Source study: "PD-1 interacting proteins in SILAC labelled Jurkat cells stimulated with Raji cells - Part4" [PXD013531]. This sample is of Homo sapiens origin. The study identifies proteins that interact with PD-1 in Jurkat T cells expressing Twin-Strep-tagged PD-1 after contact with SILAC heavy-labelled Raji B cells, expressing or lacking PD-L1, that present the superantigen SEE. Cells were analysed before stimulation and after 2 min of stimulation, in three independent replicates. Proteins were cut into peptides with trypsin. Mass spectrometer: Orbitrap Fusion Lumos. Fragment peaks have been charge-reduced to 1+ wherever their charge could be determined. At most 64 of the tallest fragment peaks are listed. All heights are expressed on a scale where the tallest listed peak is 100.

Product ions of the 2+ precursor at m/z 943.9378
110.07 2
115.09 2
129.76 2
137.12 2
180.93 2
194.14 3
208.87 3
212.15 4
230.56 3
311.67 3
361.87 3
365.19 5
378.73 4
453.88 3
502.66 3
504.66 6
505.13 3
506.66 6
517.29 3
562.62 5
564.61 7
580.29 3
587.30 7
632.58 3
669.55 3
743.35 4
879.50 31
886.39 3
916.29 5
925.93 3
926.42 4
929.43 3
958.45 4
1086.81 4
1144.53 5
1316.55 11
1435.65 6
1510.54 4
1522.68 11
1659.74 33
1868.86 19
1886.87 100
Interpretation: VQHSGAYWC[+57.0215]QGTNSVGK[+8.0142] (fairly confident, 90%)
Elemental formula: C74[13C]6H119N23[15N]2O26S
Theoretical neutral mass: 1885.8621 Da
Precursor mass error: -0.5 ppm
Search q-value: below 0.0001
Protein: B-cell receptor CD22 (CD22, P20273)
Location: 651-667
Protein's organism: Homo sapiens
Neutral mass: 1885.861 Da
Residues whose order the peaks leave open: V1-Q2, G5-A6, C9-V15, G16-K17
Fragment matches: 1886.87 precursor; 1659.74 y15; 1522.68 y14; 1435.65 y13; 1144.53 y10; 365.19 b3; 212.15 y2; 743.35 b7; 958.45 y9; 580.29 b6; 929.43 b8; 194.14 y2-H2O; 137.12 y1-H2O; 110.07 H immonium